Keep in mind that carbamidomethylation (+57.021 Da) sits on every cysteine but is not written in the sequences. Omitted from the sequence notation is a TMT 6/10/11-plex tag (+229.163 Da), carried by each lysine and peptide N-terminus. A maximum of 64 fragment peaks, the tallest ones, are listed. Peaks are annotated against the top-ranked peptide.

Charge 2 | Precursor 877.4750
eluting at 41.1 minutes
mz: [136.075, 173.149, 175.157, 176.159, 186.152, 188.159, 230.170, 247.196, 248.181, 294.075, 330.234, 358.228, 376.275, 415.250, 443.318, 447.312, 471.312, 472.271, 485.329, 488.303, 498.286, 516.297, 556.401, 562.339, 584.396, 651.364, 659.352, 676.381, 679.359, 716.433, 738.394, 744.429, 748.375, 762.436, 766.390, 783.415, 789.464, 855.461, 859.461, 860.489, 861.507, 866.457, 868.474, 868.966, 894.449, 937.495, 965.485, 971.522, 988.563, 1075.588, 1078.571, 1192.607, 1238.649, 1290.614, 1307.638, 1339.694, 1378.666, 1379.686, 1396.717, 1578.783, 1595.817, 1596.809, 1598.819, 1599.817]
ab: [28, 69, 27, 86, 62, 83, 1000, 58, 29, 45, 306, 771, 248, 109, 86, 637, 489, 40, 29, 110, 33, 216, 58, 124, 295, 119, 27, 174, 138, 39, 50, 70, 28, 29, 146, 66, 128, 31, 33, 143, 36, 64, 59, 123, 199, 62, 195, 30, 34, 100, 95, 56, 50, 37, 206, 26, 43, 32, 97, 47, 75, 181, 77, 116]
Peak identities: 376.275 y1; 447.312 y2; 562.339 y3; 676.381 y4; 789.464 y5; 988.563 y7; 1075.588 y8; 1238.649 y9; 1339.694 y10; 1396.717 y11; 358.228 b1; 415.250 b2; 516.297 b3; 679.359 b4; 766.390 b5; 894.449 b6; 965.485 b7; 1078.571 b8; 1192.607 b9; 1307.638 b10; 1378.666 b11; 659.352 y4-NH3; 971.522 y7-NH3; 1379.686 y11-NH3; 498.286 b3-H2O; 748.375 b5-H2O; 1290.614 b10-NH3; 330.234 a1; 488.303 a3; 651.364 a4; 738.394 a5; 866.457 a6; 937.495 a7; 868.474 precursor-H2O²⁺; 868.966 precursor-NH3²⁺; 136.075 Y immonium; 230.170 cleaved tag
Candidate sequences:
1) QGTYSQALNDAK [99%]
Modifications: only the fixed ones
Elemental formula: C70[13C]8H126N18[15N]2O25
Matched intensity: 71%
Cleavages seen: 11 of 11
Measured neutral mass: 1752.935 Da
Specificity: one end was not made by the enzyme

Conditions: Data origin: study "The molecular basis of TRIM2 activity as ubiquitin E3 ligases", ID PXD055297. Species in the dataset: Homo sapiens and Mus musculus. Sample details: method: TMT isobaric labelling, high pH reversed-phase fractionation, nanoLC-MS/MS DDA; fraction: fraction 10. Enzyme: trypsin. MS2 fragmentation method: HCD.